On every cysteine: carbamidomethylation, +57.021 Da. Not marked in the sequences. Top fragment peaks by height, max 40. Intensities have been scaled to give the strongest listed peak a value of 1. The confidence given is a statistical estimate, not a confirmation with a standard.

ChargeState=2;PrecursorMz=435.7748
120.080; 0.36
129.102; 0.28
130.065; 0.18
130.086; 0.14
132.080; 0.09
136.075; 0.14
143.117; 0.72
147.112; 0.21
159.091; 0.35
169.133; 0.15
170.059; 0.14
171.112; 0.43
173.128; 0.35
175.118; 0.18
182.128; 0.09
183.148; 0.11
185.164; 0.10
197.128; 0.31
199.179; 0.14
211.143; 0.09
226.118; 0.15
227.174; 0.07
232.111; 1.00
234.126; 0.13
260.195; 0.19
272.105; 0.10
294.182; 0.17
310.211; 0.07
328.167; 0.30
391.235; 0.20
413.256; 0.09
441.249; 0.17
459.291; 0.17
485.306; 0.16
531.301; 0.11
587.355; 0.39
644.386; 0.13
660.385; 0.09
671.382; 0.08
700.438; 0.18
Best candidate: AVLPVMLK (prob. 99%)
Mods: none
Formula: C41H75N9O9S
Calculated mass: 869.5408 Da
Protein: Protein zyg-11 homolog A (Zyg11a, A2BFL2)
Protein positions: 295-302
Protein's organism: Mus musculus
Precursor neutral mass: 869.535 Da
Residues whose order the peaks leave open: A1-V2, P4-V5
Peak assignments: y_1-H2O (129.10); y_1-NH3 (130.09); a_2 (143.12); y_1 (147.11); b_2 (171.11); y_2 (260.20); y_5^2 (294.18); internal VLP (310.21); internal PVM (328.17); y_3 (391.24); internal LPVM (441.25); y_5 (587.36); y_6 (700.44)

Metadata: Source organism: Mus musculus. Sample details: material: male germ cells; fraction: fraction 5. The peptides result from digestion with trypsin. Instrument: Q Exactive HF; fragmentation: HCD.